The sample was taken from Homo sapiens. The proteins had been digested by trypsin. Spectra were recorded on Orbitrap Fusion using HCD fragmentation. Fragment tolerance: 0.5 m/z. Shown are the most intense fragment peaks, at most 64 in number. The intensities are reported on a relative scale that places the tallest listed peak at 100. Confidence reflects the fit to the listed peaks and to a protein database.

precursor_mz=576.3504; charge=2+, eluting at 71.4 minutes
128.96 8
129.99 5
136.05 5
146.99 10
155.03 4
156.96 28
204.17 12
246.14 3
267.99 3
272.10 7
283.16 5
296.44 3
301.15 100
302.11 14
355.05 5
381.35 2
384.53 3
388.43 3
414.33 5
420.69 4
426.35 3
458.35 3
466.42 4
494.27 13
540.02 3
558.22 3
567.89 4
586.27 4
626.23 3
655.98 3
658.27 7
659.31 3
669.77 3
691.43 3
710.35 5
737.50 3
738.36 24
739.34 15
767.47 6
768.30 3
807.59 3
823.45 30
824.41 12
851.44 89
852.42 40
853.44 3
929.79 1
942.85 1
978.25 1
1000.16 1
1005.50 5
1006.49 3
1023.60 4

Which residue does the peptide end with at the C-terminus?
K (lysine).

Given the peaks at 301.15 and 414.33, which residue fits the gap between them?
Spacing 113.18 -> leucine or isoleucine (L/I), residue mass 113.08.

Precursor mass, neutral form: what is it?
1150.686 Da, which is the difference m/z − 1.00728 multiplied by 2.

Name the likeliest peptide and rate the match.
(-17.03)-QRIIPFLPGK (confidence 99%)

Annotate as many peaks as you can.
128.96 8 y1-H2O
129.99 5 none
136.05 5 none
146.99 10 y1
155.03 4 none
156.96 28 none
204.17 12 y2
246.14 3 none
267.99 3 b2
272.10 7 none
283.16 5 y3-H2O
296.44 3 none
301.15 100 y3
302.11 14 none
355.05 5 none
381.35 2 none
384.53 3 none
388.43 3 none
414.33 5 y4
420.69 4 none
426.35 3 none
458.35 3 none
466.42 4 none
494.27 13 b4
540.02 3 none
558.22 3 none
567.89 4 none
586.27 4 none
626.23 3 none
655.98 3 none
658.27 7 y6
659.31 3 y6 isotope
669.77 3 none
691.43 3 none
710.35 5 a6
737.50 3 none
738.36 24 b6
739.34 15 b6 isotope
767.47 6 none
768.30 3 none
807.59 3 none
823.45 30 a7
824.41 12 none
851.44 89 b7
852.42 40 b7 isotope
853.44 3 none
929.79 1 none
942.85 1 none
978.25 1 none
1000.16 1 none
1005.50 5 b9
1006.49 3 b9 isotope
1023.60 4 y9-NH3

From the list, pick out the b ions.
b2, b4, b6, b7 and b9.